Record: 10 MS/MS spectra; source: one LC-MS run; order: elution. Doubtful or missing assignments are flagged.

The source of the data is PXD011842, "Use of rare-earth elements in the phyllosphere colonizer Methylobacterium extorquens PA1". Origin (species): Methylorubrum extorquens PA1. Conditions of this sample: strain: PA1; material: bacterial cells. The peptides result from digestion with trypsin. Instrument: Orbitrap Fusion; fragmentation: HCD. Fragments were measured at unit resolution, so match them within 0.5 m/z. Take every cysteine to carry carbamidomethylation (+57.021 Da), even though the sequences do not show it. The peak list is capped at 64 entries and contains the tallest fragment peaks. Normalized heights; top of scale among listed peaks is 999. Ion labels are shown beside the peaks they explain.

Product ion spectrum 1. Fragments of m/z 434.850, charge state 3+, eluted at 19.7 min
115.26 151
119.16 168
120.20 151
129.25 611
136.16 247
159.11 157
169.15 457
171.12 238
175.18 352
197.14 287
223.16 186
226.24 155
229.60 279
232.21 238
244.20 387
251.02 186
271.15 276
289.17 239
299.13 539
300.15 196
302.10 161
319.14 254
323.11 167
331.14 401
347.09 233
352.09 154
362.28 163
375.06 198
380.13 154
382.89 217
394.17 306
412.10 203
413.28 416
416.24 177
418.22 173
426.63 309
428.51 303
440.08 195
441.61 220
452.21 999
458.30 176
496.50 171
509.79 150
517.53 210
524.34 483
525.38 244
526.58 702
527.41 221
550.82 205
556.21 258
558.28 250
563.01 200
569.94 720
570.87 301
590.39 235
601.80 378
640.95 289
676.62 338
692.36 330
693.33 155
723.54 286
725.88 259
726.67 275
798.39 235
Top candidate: no confident match

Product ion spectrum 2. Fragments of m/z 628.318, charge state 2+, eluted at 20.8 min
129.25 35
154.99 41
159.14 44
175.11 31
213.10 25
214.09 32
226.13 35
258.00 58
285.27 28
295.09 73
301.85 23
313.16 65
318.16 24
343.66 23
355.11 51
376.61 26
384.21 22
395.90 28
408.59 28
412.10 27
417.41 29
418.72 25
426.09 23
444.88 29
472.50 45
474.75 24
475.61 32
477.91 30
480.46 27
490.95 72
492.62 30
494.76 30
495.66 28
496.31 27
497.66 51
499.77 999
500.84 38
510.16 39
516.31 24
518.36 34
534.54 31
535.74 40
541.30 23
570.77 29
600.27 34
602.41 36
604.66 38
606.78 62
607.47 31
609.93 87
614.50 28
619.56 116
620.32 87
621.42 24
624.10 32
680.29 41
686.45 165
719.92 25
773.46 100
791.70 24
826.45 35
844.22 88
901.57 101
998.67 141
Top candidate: unknown

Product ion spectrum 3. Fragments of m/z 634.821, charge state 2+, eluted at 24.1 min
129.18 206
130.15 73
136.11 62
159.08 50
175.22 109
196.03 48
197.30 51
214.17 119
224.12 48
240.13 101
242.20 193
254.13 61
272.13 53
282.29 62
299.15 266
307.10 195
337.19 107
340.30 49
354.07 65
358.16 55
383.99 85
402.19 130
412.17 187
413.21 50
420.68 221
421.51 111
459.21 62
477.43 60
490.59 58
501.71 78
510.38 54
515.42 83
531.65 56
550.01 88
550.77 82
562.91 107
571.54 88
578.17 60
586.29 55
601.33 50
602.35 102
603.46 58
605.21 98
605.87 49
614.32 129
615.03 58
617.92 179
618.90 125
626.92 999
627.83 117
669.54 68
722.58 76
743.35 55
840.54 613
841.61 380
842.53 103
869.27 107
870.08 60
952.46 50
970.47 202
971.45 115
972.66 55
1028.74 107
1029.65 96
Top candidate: no reliable match

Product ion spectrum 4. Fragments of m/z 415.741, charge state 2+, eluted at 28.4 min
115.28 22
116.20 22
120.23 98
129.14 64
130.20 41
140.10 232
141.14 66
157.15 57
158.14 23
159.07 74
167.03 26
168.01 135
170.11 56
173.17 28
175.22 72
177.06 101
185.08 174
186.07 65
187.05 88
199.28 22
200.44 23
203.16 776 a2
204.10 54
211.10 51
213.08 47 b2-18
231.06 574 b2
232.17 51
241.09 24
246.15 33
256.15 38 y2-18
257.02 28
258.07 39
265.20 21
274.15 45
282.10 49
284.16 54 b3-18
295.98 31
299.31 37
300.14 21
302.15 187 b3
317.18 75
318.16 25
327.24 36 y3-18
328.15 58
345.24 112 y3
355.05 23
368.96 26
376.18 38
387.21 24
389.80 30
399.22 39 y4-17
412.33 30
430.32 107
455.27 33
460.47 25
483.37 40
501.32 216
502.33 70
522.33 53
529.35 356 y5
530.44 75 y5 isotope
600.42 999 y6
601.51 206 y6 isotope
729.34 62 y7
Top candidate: TEALAARV - fairly confident, 85%; else anything else - doubtful, 15%

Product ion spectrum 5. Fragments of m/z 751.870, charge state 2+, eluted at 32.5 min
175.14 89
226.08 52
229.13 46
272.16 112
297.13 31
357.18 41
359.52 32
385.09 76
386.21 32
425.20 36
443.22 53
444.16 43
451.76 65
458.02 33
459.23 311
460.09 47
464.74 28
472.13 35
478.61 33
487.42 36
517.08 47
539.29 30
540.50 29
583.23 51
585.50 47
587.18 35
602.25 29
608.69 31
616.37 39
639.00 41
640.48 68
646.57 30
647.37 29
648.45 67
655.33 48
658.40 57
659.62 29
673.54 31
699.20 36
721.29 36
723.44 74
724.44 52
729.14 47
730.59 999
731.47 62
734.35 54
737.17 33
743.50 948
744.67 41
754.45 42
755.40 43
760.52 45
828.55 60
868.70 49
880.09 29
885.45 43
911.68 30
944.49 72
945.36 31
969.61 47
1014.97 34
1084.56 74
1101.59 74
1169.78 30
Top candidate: no reliable match

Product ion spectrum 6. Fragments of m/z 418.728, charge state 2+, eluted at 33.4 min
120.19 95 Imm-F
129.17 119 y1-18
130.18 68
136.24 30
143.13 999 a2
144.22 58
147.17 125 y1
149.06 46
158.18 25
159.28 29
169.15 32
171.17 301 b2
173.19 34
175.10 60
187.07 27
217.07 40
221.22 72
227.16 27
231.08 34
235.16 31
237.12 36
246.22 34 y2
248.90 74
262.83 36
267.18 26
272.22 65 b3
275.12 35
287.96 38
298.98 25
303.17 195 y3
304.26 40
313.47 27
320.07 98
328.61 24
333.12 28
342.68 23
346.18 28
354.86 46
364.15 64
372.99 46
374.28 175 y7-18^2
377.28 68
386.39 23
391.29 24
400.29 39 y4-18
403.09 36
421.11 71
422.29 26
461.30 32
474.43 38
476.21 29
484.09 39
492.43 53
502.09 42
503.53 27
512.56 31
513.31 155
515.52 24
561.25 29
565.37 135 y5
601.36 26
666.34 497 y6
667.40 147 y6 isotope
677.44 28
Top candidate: AVTFDGVK - tentative, 55%; else anything else - tentative, 45%

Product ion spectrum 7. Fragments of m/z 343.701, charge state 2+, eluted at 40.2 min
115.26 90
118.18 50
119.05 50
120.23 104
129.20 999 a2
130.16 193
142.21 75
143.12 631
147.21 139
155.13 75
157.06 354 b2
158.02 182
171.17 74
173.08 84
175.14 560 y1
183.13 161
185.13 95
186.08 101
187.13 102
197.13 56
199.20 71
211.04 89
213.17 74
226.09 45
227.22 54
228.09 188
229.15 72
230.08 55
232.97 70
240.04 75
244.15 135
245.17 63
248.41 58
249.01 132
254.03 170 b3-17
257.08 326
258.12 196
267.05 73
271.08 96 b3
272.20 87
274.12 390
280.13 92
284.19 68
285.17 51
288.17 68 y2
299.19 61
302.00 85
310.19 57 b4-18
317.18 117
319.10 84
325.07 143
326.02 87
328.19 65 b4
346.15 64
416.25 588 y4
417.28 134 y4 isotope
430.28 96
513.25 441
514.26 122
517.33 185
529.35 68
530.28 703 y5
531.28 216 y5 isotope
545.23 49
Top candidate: GVNGALR - leaning, 70%; else anything else - doubtful, 30%

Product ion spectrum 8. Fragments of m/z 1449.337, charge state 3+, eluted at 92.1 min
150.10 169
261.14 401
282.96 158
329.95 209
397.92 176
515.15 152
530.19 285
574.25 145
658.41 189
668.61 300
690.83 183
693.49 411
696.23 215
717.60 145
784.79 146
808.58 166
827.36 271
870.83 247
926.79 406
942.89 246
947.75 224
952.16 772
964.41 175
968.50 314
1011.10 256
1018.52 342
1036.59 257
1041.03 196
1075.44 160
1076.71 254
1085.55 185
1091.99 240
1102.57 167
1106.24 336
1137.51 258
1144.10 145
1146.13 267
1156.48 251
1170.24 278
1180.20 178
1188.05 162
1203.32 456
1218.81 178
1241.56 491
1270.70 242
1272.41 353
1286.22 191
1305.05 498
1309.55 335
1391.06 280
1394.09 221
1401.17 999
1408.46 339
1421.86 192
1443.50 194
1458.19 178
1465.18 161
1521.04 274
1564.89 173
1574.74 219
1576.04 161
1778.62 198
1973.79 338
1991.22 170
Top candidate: unassigned

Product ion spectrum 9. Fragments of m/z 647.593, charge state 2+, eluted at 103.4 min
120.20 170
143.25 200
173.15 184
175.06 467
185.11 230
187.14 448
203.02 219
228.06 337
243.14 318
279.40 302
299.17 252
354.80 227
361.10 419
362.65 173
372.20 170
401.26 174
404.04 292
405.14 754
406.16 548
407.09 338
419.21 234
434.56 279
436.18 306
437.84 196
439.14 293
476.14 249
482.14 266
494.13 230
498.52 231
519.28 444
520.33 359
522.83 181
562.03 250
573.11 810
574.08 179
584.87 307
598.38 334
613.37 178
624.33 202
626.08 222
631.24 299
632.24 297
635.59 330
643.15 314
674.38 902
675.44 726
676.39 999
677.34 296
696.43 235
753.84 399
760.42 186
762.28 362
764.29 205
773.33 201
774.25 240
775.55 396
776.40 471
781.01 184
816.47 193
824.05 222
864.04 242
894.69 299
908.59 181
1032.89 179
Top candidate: unassigned

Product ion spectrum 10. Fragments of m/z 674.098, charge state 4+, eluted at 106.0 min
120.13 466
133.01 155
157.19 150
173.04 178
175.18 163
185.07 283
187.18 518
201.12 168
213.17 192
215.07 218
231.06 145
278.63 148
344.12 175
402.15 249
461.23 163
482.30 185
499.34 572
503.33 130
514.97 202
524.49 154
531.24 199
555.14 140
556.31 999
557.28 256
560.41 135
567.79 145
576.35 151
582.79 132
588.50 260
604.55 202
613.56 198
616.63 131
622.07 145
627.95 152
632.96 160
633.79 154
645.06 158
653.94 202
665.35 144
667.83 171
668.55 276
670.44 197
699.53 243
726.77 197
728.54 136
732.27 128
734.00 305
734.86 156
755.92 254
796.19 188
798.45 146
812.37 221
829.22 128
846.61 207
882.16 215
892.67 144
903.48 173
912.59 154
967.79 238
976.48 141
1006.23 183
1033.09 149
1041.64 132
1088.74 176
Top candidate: unknown